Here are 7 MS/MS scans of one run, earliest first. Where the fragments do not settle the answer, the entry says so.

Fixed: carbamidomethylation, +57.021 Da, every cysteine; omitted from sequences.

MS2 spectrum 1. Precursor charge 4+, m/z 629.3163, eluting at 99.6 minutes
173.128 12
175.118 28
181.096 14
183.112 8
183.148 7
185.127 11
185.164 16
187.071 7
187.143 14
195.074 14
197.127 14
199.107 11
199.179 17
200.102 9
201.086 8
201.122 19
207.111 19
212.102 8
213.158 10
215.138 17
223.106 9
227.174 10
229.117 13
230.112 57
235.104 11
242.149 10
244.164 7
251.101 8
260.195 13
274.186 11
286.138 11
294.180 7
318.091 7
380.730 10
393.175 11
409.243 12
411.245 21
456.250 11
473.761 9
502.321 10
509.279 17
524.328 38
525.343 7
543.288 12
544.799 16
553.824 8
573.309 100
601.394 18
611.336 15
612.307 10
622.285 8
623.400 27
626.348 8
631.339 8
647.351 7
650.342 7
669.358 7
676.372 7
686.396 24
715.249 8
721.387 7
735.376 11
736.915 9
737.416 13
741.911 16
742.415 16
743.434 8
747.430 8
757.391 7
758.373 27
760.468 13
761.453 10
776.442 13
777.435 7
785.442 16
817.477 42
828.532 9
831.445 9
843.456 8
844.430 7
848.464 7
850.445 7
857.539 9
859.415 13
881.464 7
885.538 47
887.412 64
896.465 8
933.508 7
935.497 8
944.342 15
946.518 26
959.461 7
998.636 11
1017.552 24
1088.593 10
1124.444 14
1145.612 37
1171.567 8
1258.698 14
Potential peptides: {"TQYSFSDDPTLLGAAEGHVLHVR picked at isotope +1": "99%"}
Backbone bonds with an ion: 17 of 22
Fragment ions: {"175.118": "y1", "274.186": "y2", "411.245": "y3", "524.328": "y4", "623.400": "y5", "380.730": "y6^2+", "817.477": "y7", "409.243": "y7^2+", "946.518": "y8", "473.761": "y8^2+", "1017.552": "y9", "509.279": "y9^2+", "1088.593": "y10", "544.799": "y10^2+", "1145.612": "y11", "573.309": "y11^2+", "1258.698": "y12", "686.396": "y13^2+", "736.915": "y14^2+", "785.442": "y15^2+", "230.112": "b2", "393.175": "b3", "743.434": "y6-17", "776.442": "y15-18^2+", "212.102": "b2-18", "1124.444": "b10-18", "181.096": "PT-18 internal", "185.164": "VL-28 internal", "187.071": "EG internal", "187.143": "TL-28 internal", "197.127": "TL-18 internal", "199.107": "PT internal", "199.179": "LL-28 internal", "200.102": "GAA internal", "201.086": "AE internal", "207.111": "SF-28 internal", "213.158": "VL internal", "215.138": "TL internal", "223.106": "YS-28 internal", "227.174": "LL internal", "235.104": "SF internal", "242.149": "LGA internal", "251.101": "YS internal", "318.091": "SDD internal", "737.416": "y14^2+ isotope"}

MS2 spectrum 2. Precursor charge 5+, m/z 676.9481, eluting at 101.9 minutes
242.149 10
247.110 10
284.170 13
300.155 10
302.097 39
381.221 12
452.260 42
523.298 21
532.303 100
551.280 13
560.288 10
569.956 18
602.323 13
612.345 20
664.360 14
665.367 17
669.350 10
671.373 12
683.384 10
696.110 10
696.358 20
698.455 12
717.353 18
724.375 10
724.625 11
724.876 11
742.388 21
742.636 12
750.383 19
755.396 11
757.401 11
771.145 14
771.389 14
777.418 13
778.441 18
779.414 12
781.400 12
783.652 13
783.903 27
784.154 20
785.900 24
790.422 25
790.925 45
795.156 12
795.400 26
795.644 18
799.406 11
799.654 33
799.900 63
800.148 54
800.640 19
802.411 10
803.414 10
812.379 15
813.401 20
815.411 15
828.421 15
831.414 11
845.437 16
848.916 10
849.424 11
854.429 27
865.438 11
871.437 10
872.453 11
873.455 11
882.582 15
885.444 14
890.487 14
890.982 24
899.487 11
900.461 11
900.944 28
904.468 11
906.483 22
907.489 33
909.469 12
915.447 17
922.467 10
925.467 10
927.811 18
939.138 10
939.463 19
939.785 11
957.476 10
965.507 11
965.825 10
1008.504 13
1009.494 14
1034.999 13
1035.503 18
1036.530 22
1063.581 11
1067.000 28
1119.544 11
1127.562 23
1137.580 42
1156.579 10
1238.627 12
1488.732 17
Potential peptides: {"ALN(+0.98)DALGIERGLM(+15.99)TTVHAYTGDQRLVDAPHK picked at isotope +1": "80%", "ALNDALGIERGLM(+15.99)TTVHAYTGDQRLVDAPHK picked at isotope +2": "5%"}
Fragment ions (first sequence): {"284.170": "y2", "381.221": "y3", "452.260": "y4", "532.303": "y9^2+", "750.383": "y13^2+", "785.900": "y14^2+", "854.429": "y15^2+", "569.956": "y15^3+", "927.811": "y25^3+", "965.507": "y26^3+", "300.155": "b3", "523.298": "y9-18^2+", "828.421": "b16-17^2+", "242.149": "ALG internal", "302.097": "N(+0.98)DA internal"}

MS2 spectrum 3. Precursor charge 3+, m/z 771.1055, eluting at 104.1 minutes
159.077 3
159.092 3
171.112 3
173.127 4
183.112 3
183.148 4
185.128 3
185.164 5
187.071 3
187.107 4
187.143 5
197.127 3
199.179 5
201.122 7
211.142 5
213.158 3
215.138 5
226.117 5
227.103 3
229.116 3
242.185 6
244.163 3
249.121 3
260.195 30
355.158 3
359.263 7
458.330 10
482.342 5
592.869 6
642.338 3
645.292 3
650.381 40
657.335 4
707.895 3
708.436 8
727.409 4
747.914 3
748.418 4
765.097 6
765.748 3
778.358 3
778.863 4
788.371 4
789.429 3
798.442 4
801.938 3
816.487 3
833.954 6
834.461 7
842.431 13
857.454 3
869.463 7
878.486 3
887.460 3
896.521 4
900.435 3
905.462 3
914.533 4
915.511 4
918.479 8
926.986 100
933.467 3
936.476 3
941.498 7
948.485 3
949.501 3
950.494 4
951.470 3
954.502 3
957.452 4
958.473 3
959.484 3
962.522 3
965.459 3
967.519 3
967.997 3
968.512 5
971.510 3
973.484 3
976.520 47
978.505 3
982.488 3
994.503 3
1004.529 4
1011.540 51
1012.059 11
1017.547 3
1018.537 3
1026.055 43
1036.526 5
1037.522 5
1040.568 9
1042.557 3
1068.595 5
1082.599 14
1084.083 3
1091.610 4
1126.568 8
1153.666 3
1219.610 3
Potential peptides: {"RIVLPESTDDRVLTAADVVLK picked at isotope +1": "99%"}
Backbone bonds with an ion: 12 of 20
Fragment ions: {"260.195": "y2", "359.263": "y3", "458.330": "y4", "592.869": "y11^2+", "650.381": "y12^2+", "707.895": "y13^2+", "801.938": "y15^2+", "482.342": "b4", "708.436": "b6", "896.521": "b8", "1011.540": "b9", "1126.568": "b10", "747.914": "b13^2+", "798.442": "b14^2+", "833.954": "b15^2+", "926.986": "b17^2+", "976.520": "b18^2+", "1026.055": "b19^2+", "1082.599": "b20^2+", "242.185": "y2-18", "857.454": "y16-18^2+", "962.522": "y18-18^2+", "1012.059": "y19-18^2+", "1068.595": "y20-18^2+", "789.429": "b14-18^2+", "918.479": "b17-17^2+", "967.519": "b18-18^2+", "1017.547": "b19-17^2+", "765.097": "prec-17^3+", "159.077": "AD-28 internal", "183.148": "LP-28 internal", "185.164": "IV-28 internal", "187.071": "AD internal", "187.143": "LT-28 internal", "197.127": "LT-18 internal", "211.142": "LP internal", "213.158": "IV internal", "215.138": "LT internal", "227.103": "PE internal", "748.418": "b13^2+ isotope", "834.461": "b15^2+ isotope"}

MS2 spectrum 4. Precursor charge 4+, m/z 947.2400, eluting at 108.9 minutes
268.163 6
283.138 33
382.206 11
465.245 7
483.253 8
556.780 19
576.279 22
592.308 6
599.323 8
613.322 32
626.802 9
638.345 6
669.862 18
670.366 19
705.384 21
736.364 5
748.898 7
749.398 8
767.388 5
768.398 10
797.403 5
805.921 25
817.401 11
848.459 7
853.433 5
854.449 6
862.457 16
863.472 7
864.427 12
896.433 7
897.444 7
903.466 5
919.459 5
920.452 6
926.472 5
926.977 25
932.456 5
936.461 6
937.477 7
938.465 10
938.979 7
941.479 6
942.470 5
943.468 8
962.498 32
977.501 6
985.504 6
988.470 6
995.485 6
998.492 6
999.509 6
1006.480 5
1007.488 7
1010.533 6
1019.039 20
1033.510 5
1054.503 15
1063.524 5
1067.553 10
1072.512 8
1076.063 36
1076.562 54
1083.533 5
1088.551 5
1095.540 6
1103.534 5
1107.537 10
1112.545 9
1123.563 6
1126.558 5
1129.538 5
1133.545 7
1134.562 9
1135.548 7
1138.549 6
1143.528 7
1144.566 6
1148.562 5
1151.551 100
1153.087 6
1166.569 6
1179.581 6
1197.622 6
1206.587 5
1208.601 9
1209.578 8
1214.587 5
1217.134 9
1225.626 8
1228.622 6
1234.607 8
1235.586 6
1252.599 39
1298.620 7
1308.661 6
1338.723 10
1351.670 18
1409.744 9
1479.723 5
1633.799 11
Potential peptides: {"HNIRTGFATNLLASGGIEALNPGQVTPGTEEFTTAAK picked at isotope +2": "99%"}
Backbone bonds with an ion: 19 of 36
Fragment ions: {"638.345": "y6", "767.388": "y7", "896.433": "y8", "1054.503": "y10", "1151.551": "y11", "576.279": "y11^2+", "1252.599": "y12", "626.802": "y12^2+", "1351.670": "y13", "1479.723": "y14", "1633.799": "y16", "817.401": "y16^2+", "1144.566": "y23^2+", "1112.545": "b10", "556.780": "b10^2+", "1225.626": "b11", "613.322": "b11^2+", "1338.723": "b12", "669.862": "b12^2+", "1409.744": "b13", "705.384": "b13^2+", "748.898": "b14^2+", "805.921": "b16^2+", "862.457": "b17^2+", "926.977": "b18^2+", "962.498": "b19^2+", "1019.039": "b20^2+", "1076.063": "b21^2+", "1153.087": "b23^2+", "1217.134": "b24^2+", "1133.545": "y11-18", "1107.537": "y22-17^2+", "1135.548": "y23-18^2+", "1179.581": "y24-17^2+", "1214.587": "y25-18^2+", "1208.601": "b11-17", "768.398": "b15-18^2+", "797.403": "b16-17^2+", "1010.533": "b20-17^2+", "1067.553": "b21-17^2+", "1308.661": "b26-17^2+", "942.470": "prec-17^4+", "283.138": "PGQ internal", "382.206": "LNPG internal", "483.253": "PGQVT internal", "670.366": "b12^2+ isotope", "749.398": "b14^2+ isotope", "897.444": "y8 isotope", "1076.562": "b21^2+ isotope"}

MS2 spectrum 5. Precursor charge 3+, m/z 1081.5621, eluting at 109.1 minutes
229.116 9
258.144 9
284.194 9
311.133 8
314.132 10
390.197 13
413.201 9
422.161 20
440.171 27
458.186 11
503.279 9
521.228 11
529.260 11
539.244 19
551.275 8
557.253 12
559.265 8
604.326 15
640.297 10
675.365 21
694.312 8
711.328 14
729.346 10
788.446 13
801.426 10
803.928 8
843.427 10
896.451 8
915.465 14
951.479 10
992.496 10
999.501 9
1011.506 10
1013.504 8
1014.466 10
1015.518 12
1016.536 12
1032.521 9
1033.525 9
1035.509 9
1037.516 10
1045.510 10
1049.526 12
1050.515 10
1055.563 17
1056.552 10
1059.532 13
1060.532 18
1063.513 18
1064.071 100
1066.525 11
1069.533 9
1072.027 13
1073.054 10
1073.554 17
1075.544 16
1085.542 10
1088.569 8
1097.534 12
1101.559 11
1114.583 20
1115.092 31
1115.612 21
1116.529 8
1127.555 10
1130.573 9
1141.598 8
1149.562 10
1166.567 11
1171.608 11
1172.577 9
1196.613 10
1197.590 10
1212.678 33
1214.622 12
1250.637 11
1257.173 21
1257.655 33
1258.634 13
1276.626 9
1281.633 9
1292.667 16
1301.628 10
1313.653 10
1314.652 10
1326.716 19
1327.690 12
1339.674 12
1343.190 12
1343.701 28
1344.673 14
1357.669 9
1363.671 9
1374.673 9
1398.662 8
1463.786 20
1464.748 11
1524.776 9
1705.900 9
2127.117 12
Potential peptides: {"SGPSEVTAGDITPPAGVEIHNPDLVIATLNEK picked at isotope +1": "99%"}
Backbone bonds with an ion: 16 of 31
Fragment ions: {"390.197": "y3", "503.279": "y4", "604.326": "y5", "675.365": "y6", "788.446": "y7", "1115.612": "y10", "1212.678": "y11", "1326.716": "y12", "1463.786": "y13", "1705.900": "y15", "2127.117": "y20", "1064.071": "y20^2+", "1114.583": "y21^2+", "1257.173": "y24^2+", "1292.667": "y25^2+", "1343.190": "y26^2+", "458.186": "b5", "557.253": "b6", "729.346": "b8", "1014.466": "b11", "258.144": "y2-18", "1055.563": "y20-17^2+", "311.133": "b4-18", "440.171": "b5-18", "539.244": "b6-18", "640.297": "b7-18", "711.328": "b8-18", "529.260": "a6", "1075.544": "prec-17^3+", "284.194": "VIA internal", "314.132": "PSE internal", "413.201": "PSEV internal", "551.275": "PPAGVE internal", "1115.092": "y21^2+ isotope", "1343.701": "y26^2+ isotope"}

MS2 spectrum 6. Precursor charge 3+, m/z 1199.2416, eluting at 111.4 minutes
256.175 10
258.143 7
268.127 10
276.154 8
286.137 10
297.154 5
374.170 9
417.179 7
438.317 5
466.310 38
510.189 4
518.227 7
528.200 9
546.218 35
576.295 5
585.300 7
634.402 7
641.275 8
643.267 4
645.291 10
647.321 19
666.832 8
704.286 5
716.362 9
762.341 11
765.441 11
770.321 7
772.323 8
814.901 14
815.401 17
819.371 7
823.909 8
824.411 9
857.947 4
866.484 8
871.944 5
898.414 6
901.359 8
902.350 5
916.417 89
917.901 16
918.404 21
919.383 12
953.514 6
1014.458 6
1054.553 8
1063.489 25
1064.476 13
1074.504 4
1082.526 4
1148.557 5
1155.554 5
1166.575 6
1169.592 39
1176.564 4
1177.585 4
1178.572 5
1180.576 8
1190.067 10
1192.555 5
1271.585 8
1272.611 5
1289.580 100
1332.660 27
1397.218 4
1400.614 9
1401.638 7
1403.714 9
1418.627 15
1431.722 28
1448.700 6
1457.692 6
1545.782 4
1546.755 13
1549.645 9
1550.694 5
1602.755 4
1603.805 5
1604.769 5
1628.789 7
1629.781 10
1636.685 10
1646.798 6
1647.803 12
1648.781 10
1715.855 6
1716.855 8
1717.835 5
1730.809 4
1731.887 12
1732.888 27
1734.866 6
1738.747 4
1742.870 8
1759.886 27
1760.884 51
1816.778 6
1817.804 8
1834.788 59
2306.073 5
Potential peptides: {"RVPLPAMTSTDYVNTIPTSMEPEFPGDEEIEK picked at isotope +2": "98%"}
Backbone bonds with an ion: 23 of 31
Fragment ions: {"276.154": "y2", "647.321": "y5", "762.341": "y6", "819.371": "y7", "916.417": "y8", "1063.489": "y9", "1289.580": "y11", "645.291": "y11^2+", "1418.627": "y12", "1549.645": "y13", "1636.685": "y14", "1834.788": "y16", "917.901": "y16^2+", "256.175": "b2", "466.310": "b4", "634.402": "b6", "765.441": "b7", "866.484": "b8", "953.514": "b9", "1054.553": "b10", "1169.592": "b11", "585.300": "b11^2+", "1332.660": "b12", "666.832": "b12^2+", "1431.722": "b13", "716.362": "b13^2+", "1545.782": "b14", "1646.798": "b15", "823.909": "b15^2+", "1759.886": "b16", "258.143": "y2-18", "898.414": "y8-18", "1271.585": "y11-18", "1400.614": "y12-18", "1816.778": "y16-18", "576.295": "b11-18^2+", "1628.789": "b15-18", "1629.781": "b15-17", "814.901": "b15-18^2+", "815.401": "b15-17^2+", "1742.870": "b16-17", "871.944": "b16-17^2+", "438.317": "a4", "1192.555": "prec-18^3+", "268.127": "PTS-18 internal", "286.137": "PTS internal", "374.170": "PEF internal", "417.179": "PTSM internal", "546.218": "PTSME internal", "641.275": "PGDEEI internal", "643.267": "PTSMEP internal", "824.411": "b15^2+ isotope", "918.404": "y16^2+ isotope", "1647.803": "b15 isotope", "1760.884": "b16 isotope"}

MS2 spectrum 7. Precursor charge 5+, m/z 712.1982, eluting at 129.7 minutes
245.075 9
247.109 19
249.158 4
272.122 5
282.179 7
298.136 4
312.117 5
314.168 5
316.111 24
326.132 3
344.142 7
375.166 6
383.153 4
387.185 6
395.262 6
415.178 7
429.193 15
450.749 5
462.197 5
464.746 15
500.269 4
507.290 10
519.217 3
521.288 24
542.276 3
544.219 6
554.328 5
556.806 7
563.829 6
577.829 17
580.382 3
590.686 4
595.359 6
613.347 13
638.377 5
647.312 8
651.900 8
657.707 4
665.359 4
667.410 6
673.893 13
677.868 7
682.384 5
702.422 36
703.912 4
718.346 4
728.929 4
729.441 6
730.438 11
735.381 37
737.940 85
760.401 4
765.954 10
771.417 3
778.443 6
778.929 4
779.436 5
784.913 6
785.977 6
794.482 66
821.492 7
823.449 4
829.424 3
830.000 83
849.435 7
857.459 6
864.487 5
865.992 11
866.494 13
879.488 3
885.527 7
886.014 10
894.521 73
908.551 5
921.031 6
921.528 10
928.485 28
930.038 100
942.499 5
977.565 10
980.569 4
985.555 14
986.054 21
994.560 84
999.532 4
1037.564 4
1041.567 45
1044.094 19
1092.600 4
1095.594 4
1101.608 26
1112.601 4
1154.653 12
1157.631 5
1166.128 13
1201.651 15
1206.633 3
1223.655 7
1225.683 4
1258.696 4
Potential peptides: {"VM(+15.99)QSGKPLAIIAEDVEAEALATLVVNRIRGTFK picked at isotope +1": "99%"}
Backbone bonds with an ion: 20 of 32
Fragment ions: {"595.359": "y10^2+", "651.900": "y11^2+", "702.422": "y12^2+", "737.940": "y13^2+", "794.482": "y14^2+", "830.000": "y15^2+", "894.521": "y16^2+", "930.038": "y17^2+", "994.560": "y18^2+", "1044.094": "y19^2+", "1101.608": "y20^2+", "1166.128": "y21^2+", "1201.651": "y22^2+", "247.109": "b2", "375.166": "b3", "462.197": "b4", "519.217": "b5", "647.312": "b6", "928.485": "b9", "464.746": "b9^2+", "1041.567": "b10", "521.288": "b10^2+", "1154.653": "b11", "577.829": "b11^2+", "1225.683": "b12", "613.347": "b12^2+", "677.868": "b13^2+", "735.381": "b14^2+", "784.913": "b15^2+", "849.435": "b16^2+", "728.929": "y13-18^2+", "821.492": "y15-17^2+", "886.014": "y16-17^2+", "921.031": "y17-18^2+", "921.528": "y17-17^2+", "985.555": "y18-18^2+", "986.054": "y18-17^2+", "1092.600": "y20-18^2+", "864.487": "b9-64", "977.565": "b10-64", "245.075": "ED internal", "272.122": "AEA internal", "282.179": "PLA internal", "314.168": "IAE internal", "316.111": "AED internal", "326.132": "EDV-18 internal", "344.142": "EDV internal", "395.262": "PLAI internal", "415.178": "AEDV internal", "429.193": "IAED internal"}

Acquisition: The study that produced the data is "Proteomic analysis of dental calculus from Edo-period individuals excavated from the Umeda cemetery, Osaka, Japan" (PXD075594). Calculus (<10 mg) decalcified with EDTA (Tryps-IN protocol); EDTA supernatant and washed pellet fractions digested with trypsin and Lys-C, C18 StageTip cleanup; LC-MS/MS on Orbitrap Q Exactive Plus. The sample: organism: Homo sapiens; material: dental calculus (archaeological). Proteins were cut into peptides with trypsin. MS instrument: Q Exactive Plus | fragmentation: HCD.